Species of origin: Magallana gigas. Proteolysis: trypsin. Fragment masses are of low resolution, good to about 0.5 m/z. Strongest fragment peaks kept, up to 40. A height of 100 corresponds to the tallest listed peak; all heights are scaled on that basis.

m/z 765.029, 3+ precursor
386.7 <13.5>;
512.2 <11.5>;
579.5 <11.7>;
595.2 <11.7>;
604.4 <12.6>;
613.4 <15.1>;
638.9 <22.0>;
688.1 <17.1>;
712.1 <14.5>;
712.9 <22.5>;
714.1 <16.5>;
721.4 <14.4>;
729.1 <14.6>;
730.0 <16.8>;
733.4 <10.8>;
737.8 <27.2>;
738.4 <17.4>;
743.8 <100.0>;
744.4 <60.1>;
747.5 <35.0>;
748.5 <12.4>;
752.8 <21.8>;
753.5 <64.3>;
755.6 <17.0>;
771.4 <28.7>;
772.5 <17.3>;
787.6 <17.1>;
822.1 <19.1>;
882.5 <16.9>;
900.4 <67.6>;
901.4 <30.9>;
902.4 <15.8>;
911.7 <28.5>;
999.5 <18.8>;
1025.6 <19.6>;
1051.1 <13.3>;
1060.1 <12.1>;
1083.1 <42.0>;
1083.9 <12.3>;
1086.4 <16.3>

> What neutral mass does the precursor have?
2292.065 Da, calculated as (m/z − 1.00728) × 3.

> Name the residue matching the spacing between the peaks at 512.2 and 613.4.
The interval measures 101.2 and matches threonine (T), residue mass 101.0.

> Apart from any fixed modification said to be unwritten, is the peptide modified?
Yes, list oxidation on M6.

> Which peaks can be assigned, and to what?
512.2 = y4, 613.4 = y5 +T, 714.1 = y6 +T, 771.4 = y7 +G, 900.4 = y8 +E, 999.5 = y9 +V, 1086.4 = y10 +S, 579.5 = y11++ +A, 787.6 = y16++, 911.7 = y18++ +TM(+15.99), 1025.6 = y20++ +VE, 1083.1 = y21++ +D, 604.4 = b12++, 1060.1 = b21++, 638.9 = b13-H2O++, 752.8 = b15-H2O++, 1051.1 = b21-H2O++, 386.7 = y11+++ or y7++, 595.2 = y5-H2O or b12-H2O++, 882.5 = b18-H2O++ or y8-H2O, 772.5 = y7 isotope, 901.4 = y8 isotope

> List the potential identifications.
KDVETM(+15.99)GGSSQASVEGTTHTVR
Confidence: very high, 99%